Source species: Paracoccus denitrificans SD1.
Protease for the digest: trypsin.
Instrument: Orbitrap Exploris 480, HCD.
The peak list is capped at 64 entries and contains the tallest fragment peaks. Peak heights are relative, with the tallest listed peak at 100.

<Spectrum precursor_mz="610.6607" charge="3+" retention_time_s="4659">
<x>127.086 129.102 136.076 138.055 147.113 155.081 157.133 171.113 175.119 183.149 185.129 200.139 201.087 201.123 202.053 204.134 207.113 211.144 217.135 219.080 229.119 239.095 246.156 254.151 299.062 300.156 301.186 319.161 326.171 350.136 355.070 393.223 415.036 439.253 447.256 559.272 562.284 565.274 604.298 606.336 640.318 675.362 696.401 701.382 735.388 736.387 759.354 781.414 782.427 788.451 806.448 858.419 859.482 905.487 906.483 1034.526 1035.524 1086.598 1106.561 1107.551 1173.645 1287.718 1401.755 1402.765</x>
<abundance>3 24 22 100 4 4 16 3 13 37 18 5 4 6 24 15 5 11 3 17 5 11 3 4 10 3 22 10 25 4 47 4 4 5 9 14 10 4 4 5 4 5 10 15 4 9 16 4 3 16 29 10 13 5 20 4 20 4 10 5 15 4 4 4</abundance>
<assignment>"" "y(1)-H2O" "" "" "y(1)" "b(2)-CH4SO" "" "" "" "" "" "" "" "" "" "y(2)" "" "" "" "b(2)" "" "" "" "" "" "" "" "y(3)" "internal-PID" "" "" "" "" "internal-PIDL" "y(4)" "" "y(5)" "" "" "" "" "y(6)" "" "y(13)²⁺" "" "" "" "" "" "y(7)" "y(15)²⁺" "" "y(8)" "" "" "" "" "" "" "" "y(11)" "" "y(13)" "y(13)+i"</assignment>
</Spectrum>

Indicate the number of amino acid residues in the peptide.
17 residues in total.

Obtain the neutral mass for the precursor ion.
With 1.00728 as the proton mass, (m/z − 1.00728) × 3 = 1828.960 Da.

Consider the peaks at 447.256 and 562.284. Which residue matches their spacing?
The gap comes to 115.028. The residue that fits is aspartate (D), residue mass 115.027.

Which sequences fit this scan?
AM[Oxidation]PIDLSNLALLDKN[Deamidated]GK
ID confidence: very high, 99%

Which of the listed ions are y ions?
y1, y2, y3, y4, y5, y6, y7, y8, y11, y13 and y15.